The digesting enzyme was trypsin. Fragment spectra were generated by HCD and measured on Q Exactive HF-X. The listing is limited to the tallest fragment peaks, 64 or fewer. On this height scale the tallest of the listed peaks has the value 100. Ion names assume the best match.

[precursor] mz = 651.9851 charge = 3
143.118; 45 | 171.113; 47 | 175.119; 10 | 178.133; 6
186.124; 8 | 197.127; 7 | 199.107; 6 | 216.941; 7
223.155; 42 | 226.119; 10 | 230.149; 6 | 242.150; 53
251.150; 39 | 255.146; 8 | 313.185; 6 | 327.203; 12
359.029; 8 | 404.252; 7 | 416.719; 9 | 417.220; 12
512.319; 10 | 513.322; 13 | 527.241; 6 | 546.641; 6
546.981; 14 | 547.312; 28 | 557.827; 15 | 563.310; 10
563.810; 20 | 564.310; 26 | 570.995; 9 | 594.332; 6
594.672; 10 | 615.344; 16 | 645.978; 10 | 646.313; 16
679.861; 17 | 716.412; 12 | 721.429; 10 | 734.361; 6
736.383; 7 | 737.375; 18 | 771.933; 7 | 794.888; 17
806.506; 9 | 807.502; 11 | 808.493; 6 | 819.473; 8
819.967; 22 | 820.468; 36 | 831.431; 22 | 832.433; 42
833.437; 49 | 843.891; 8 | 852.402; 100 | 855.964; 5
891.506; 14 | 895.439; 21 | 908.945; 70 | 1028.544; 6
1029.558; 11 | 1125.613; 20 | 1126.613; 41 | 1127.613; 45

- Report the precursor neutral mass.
  That works out to 1952.933 Da: (m/z − 1.00728) × 3.

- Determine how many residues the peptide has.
  Residue count: 16.

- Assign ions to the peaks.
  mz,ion
175.119,y1
223.155,a2
251.150,b2
255.146,y2-NH3
557.827,y9^2
615.344,y10^2
645.978,parent-H2O^3
646.313,parent-NH3^3
679.861,y11^2
716.412,y6
737.375,y12^2
794.888,y13^2
843.891,y14-NH3^2
852.402,y14^2
908.945,y15^2

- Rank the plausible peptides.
    HLDDDEDRKNPAYIPR (high)

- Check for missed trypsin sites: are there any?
  2 left uncut: after R8 and K9.

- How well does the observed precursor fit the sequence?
  The theoretical value, m/z 651.9853, yields a relative error of -0.3 ppm.